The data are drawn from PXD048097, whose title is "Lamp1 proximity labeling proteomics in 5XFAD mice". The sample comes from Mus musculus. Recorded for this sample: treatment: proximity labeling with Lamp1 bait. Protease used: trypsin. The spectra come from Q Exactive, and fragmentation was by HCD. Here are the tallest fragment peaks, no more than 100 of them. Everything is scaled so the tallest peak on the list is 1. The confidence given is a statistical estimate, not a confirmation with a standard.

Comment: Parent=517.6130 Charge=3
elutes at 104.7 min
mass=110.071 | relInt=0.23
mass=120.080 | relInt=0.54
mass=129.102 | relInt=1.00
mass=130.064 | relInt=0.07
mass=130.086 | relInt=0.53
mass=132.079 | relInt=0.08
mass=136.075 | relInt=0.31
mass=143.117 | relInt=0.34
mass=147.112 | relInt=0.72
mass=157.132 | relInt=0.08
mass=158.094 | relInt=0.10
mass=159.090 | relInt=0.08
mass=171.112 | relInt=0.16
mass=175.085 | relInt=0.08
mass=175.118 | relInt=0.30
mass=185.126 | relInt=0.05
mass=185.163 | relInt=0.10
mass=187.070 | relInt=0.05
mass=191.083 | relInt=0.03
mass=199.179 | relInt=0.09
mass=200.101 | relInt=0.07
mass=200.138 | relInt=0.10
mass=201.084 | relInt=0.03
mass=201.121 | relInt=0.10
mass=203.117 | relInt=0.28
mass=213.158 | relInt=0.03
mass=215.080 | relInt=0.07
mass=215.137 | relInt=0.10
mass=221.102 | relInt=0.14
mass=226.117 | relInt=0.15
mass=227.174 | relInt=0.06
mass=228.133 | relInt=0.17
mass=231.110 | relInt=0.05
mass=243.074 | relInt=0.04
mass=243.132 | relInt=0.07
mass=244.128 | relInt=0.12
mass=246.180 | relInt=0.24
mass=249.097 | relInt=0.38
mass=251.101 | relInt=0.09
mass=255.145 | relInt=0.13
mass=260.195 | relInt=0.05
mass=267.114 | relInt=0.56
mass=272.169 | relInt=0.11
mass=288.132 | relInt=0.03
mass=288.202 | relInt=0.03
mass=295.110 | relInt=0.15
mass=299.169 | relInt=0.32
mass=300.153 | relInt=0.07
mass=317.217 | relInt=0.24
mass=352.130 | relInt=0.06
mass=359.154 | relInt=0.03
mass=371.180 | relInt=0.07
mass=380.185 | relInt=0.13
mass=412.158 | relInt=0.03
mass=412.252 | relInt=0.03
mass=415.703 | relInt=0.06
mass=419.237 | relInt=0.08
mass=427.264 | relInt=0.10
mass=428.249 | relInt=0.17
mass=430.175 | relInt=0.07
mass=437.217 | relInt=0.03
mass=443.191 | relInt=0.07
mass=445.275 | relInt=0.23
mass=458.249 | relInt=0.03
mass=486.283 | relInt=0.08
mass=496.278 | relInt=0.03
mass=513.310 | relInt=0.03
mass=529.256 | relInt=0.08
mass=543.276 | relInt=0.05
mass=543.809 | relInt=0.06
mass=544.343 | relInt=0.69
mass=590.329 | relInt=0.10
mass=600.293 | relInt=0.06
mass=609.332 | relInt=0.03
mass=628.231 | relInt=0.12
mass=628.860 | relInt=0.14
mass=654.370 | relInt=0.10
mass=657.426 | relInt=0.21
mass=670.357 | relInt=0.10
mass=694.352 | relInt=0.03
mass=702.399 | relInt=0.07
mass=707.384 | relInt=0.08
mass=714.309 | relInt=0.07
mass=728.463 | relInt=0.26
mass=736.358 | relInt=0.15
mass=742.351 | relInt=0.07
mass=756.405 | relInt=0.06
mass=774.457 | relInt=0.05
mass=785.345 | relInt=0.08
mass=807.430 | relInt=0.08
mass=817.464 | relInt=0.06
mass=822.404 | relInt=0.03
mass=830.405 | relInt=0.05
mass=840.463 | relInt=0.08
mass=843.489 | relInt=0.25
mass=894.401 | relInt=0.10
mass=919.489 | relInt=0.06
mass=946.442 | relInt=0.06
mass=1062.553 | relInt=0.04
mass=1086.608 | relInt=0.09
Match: M[Oxidation]FGIDKDAIVQAVK 0.99
Elemental formula: C69H115N17O21S; Calculated mass: 1549.8174 Da; Share of listed intensity explained: 51%; Bond coverage: 12 of 13; From protein: Transketolase (Tkt, P40142); Stretches of unproven order: D5-K6
Matched peaks: y1-H2O at 129.10; y1 at 147.11; y5 at 544.34; a2 at 267.11; F immonium at 120.08; y1-NH3 at 130.09; VQA internal at 299.17; y7 at 728.46; y8 at 843.49; y2 at 246.18; y3 at 317.22; y4 at 445.28; y6 at 657.43; y4-NH3 at 428.25; b2 at 295.11; y12(2+) at 628.86; y4-H2O at 427.26; b8 at 894.40; y10 at 1086.61; y13(2+) at 702.40; DAI internal at 300.15; b3 at 352.13; y10(2+) at 543.81; b8-CH4SO at 830.41; b2-CH4SO at 231.11; DKD internal at 359.15; precursor-CH4SO(3+) at 496.28; AIVQ internal at 412.25; b3-CH4SO at 288.13; b13-NH3(2+) at 694.35